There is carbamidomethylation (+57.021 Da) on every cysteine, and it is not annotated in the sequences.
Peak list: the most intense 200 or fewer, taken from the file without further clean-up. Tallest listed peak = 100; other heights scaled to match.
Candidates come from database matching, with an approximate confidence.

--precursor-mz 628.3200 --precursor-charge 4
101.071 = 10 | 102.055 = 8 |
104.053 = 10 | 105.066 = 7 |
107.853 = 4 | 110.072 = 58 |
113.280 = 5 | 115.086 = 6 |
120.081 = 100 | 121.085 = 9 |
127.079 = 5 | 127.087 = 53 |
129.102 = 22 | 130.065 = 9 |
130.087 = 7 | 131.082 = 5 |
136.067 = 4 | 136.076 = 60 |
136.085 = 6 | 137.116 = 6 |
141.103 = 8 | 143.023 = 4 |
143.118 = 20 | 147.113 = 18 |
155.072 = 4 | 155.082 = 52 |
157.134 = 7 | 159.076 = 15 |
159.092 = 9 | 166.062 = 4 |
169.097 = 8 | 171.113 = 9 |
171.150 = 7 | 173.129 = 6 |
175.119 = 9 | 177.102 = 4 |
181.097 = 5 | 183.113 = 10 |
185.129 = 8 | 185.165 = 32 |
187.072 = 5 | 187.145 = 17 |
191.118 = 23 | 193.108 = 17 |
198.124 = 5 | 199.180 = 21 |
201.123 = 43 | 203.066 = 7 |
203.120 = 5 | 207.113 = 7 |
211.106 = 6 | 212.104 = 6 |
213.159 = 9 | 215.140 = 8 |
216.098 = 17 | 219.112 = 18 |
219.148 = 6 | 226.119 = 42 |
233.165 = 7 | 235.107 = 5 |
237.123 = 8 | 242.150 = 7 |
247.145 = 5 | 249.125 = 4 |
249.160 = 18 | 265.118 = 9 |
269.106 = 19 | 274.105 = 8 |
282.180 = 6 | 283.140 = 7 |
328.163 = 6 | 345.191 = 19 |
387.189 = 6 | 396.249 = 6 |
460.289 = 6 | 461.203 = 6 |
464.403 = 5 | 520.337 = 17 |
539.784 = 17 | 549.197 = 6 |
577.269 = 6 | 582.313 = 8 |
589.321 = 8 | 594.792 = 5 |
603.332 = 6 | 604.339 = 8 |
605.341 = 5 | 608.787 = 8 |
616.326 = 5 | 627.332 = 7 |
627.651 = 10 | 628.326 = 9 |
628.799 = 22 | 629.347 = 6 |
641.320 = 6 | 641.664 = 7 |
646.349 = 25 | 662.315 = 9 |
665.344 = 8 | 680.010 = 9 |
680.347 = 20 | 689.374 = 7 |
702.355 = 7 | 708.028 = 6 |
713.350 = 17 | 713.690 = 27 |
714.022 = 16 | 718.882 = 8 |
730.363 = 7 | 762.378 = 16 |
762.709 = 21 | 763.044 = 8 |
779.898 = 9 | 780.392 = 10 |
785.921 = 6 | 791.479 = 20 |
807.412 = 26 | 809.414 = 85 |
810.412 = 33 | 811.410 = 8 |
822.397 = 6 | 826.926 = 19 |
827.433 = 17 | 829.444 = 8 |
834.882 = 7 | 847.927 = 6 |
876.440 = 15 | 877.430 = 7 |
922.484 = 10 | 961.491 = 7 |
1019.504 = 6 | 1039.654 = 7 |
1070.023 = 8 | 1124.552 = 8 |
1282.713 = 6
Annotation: {"175.119": "y1 +R", "460.289": "y4 +TLA", "589.321": "y5 +E", "646.349": "y6 +G", "809.414": "y7 +Y", "922.484": "y8 +I", "847.927": "y15^2", "876.440": "y16^2 +G", "961.491": "y18^2 +GL", "713.350": "y20^3 +TN(deam)", "762.378": "y21^3 +F", "155.082": "b2 +GP", "226.119": "b3 +A", "641.320": "b19^3", "1124.552": "b22-NH3^2", "127.087": "a2", "198.124": "a3", "274.105": "internal TN(deam)G", "387.189": "internal TN(deam)GL", "102.055": "E immonium", "110.072": "H immonium", "120.081": "F immonium", "136.076": "Y immonium", "121.085": "F immonium 13C", "713.690": "y20^3 13C", "714.022": "y20^3 13C2", "762.709": "y21^3 13C", "763.044": "y21^3 13C2", "810.412": "y7 13C", "811.410": "y7 13C2"}
First choice: GPAFTN(deam)GLGHGVDLNHIYGETLAR
Conf.: moderate
Other contenders: GPAFTNGLGHGVDLNHIYGETLAR picked at isotope +1, very weak
Observed mass: 2509.251 Da

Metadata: Sample origin: Homo sapiens. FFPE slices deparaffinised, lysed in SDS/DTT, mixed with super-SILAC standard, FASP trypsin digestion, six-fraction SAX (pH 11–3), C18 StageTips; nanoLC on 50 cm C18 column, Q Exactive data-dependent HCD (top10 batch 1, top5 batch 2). Sample conditions: material: formalin-fixed paraffin-embedded tumor tissue; clinical group: diffuse large B-cell lymphoma; mixed: patient tumor and super-SILAC cell line standard; extract: tryptic peptides, strong anion exchange fractionation. The digesting enzyme was trypsin. Ions fragmented via HCD.